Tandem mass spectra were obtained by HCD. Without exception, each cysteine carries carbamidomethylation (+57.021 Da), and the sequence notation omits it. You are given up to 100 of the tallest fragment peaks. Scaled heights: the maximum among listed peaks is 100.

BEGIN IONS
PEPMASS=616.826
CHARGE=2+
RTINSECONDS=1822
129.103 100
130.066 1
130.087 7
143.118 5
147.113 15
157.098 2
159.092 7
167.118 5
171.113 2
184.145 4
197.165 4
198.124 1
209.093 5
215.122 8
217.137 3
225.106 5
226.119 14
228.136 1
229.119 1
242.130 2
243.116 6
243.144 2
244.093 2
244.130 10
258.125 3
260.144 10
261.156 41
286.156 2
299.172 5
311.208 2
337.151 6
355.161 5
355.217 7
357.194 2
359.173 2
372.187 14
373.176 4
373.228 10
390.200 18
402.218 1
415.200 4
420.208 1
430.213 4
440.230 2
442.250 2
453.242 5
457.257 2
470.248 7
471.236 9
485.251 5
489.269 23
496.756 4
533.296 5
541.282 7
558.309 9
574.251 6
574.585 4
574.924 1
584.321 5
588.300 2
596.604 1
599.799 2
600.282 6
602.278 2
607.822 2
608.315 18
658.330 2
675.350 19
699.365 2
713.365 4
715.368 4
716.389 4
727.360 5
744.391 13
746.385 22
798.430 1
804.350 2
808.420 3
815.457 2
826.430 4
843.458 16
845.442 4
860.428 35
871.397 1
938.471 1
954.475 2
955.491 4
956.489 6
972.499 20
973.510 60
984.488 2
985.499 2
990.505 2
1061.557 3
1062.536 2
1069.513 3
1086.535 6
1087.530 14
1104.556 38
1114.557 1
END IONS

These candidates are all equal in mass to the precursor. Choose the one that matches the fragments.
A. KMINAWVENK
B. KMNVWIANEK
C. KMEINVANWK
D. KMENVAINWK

A, KMINAWVENK. Matched b and y ions: 16 for A, 7 for B, 6 for C and 5 for D.

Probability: 99%
Matched peaks:
129.10: y_1-H2O
130.09: y_1-NH3
147.11: y_1
159.09: imm W
228.14: internal IN
229.12: internal VE
242.13: b_2-H2O
243.12: b_2-NH3
243.14: y_2-H2O
244.09: internal EN
244.13: y_2-NH3
258.13: internal AW
260.14: b_2
261.16: y_2
286.16: internal WV
299.17: internal INA
355.22: b_3-H2O
357.19: internal AWV
372.19: y_3-H2O
373.18: y_3-NH3
373.23: b_3
390.20: y_3
415.20: internal WVE
430.21: internal MINA
470.25: b_4-NH3
471.24: internal NAWV
485.25: internal INAW
489.27: y_4
541.28: b_5-NH3
558.31: b_5
607.82: p-H2O^2
608.32: p-NH3^2
675.35: y_5
716.39: a_6
727.36: b_6-NH3
744.39: b_6
746.39: y_6
815.46: a_7
826.43: b_7-NH3
843.46: b_7
860.43: y_7
956.49: y_8-NH3
972.50: b_8
973.51: y_8
1069.51: b_9-NH3
1086.54: b_9
1087.53: y_9-NH3
1104.56: y_9